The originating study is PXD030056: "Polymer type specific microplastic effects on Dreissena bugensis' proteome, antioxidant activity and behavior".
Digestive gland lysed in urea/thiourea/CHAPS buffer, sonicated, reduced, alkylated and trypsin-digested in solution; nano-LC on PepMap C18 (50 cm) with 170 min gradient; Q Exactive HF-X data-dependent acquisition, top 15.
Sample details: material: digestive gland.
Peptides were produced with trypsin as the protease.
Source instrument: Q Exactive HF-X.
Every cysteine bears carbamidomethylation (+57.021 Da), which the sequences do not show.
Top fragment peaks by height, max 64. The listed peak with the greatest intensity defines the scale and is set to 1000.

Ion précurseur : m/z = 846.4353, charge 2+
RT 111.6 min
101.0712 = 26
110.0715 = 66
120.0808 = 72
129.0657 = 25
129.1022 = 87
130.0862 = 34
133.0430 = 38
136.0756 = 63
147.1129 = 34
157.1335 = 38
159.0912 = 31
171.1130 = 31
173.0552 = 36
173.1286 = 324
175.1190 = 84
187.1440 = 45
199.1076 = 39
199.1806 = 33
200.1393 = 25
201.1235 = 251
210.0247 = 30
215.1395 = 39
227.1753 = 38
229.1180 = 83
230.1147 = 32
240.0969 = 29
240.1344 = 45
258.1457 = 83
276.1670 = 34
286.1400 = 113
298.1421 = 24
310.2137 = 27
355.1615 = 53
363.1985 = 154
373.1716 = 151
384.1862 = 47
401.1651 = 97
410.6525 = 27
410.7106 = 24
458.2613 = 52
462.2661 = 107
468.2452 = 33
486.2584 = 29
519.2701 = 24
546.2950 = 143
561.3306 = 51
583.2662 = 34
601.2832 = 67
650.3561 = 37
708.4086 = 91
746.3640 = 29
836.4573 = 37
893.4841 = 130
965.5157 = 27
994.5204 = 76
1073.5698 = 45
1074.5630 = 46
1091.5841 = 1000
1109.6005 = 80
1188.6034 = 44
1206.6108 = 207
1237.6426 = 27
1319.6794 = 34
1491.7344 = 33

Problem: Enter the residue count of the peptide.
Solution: 16 residues in total.

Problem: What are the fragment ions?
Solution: 175.1190 y1, 276.1670 y2, 363.1985 y3, 462.2661 y4, 561.3306 y5, 708.4086 y6, 836.4573 y7, 893.4841 y8, 994.5204 y9, 1091.5841 y10, 546.2950 y10^2, 1206.6108 y11, 1491.7344 y14, 201.1235 b2, 258.1457 b3, 373.1716 b4, 486.2584 b5, 601.2832 b6, 1073.5698 y10-H2O, 1074.5630 y10-NH3, 1188.6034 y11-H2O, 240.1344 b3-H2O, 355.1615 b4-H2O, 468.2452 b5-H2O, 583.2662 b6-H2O, 173.1286 a2, 458.2613 a5, 171.1130 internal LG, 173.0552 internal GD, 199.1076 internal PT, 229.1180 internal DL, 286.1400 internal LGD, 384.1862 internal PTGQ, 401.1651 internal GDLD, 101.0712 Q immonium, 120.0808 F immonium

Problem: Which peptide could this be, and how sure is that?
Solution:
#1 SLGDLDPTGQFVVSTR | firm

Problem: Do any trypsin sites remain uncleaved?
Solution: The peptide contains none.